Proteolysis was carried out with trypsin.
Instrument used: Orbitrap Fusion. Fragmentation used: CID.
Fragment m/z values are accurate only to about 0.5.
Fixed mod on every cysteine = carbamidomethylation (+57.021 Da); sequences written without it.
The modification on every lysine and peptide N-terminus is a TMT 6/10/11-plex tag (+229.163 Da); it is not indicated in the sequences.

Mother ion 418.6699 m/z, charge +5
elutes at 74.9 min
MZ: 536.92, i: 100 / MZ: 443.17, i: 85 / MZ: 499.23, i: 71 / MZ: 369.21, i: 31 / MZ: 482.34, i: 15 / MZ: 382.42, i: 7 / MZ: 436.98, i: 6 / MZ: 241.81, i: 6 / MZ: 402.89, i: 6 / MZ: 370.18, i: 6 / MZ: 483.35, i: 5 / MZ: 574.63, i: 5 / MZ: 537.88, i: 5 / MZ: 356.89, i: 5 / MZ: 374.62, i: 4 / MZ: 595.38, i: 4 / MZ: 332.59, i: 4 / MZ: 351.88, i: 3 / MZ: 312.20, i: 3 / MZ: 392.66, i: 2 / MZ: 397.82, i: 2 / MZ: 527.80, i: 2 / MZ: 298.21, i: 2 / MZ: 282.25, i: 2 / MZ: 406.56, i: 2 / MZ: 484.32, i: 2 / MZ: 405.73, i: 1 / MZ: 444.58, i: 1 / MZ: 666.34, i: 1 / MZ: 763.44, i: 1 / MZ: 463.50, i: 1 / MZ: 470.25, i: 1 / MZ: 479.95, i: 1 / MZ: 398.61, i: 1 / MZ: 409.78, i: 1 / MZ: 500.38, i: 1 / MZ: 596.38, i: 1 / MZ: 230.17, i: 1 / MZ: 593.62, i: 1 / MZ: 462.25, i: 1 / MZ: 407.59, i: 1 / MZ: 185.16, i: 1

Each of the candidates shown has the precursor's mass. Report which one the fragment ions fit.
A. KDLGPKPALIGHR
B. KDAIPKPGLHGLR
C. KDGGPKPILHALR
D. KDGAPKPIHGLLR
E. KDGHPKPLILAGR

Answer: A
Totals of matched b and y ions: 20 for A, 10 for B, 7 for C, 8 for D and 8 for E.

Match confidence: confident, 99%
Fragment assignments: y(2) +HR (312.20) | y(3) +G (369.21) | y(4) +I (482.34) | y(4)++ (241.81) | y(5) +L (595.38) | y(7)++ +PA (382.42) | b(2)++ +KD (351.88) | b(6)+++ (443.17) | b(8)+++ +PA (499.23) | b(9)+++ +L (536.92) | y(3) 13C (370.18) | y(4) 13C (483.35) | y(5) 13C (596.38)